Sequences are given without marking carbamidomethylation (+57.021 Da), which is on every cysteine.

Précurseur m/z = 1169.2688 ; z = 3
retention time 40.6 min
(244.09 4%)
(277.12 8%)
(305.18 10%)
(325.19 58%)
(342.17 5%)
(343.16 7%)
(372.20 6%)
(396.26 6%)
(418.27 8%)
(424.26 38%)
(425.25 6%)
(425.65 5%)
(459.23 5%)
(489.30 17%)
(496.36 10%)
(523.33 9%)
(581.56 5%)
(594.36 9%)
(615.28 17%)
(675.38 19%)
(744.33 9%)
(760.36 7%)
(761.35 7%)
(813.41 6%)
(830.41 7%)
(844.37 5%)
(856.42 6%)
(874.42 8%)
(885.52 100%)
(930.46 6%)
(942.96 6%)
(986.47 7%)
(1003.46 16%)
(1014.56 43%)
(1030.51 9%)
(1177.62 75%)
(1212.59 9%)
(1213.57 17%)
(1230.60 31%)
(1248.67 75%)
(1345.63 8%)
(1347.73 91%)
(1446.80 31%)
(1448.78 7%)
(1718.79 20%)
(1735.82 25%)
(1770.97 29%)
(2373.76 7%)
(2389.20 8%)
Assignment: EFLNEQLENIDLNYPNLVVAYEPIWAIGTK [99%]
Calculated monoisotopic mass: 3504.7817 Da
Precursor mass error: +0.8 ppm
Taxon: Helicobacter pylori
Neutral mass: 3504.785 Da
Order taken from the database: E1-F2, L3-Q6, N9-I10, L12-Y14, P15-L17, P23-I24, G28-K30
Fragment assignments: NE internal = 244.09, b2 = 277.12, y3 = 305.18, PNL internal = 325.19, NID internal = 343.16, b3-H2O = 372.20, y4 = 418.27, PNLV internal = 424.26, y5 = 489.30, PNLVV internal = 523.33, PNLVVA internal = 594.36, b5-H2O = 615.28, y6 = 675.38, b6-NH3 = 744.33, b6 = 761.35, b7-H2O = 856.42, b7 = 874.42, y8 = 885.52, b8 = 1003.46, y9 = 1014.56, y10 = 1177.62, b10-H2O = 1212.59, b10-NH3 = 1213.57, b10 = 1230.60, y11 = 1248.67, b11 = 1345.63, y12 = 1347.73, y13 = 1446.80, b14-NH3 = 1718.79, b14 = 1735.82, y16 = 1770.97

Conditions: Conditions of this sample: organism: Helicobacter pylori. Peptides were produced with trypsin as the protease.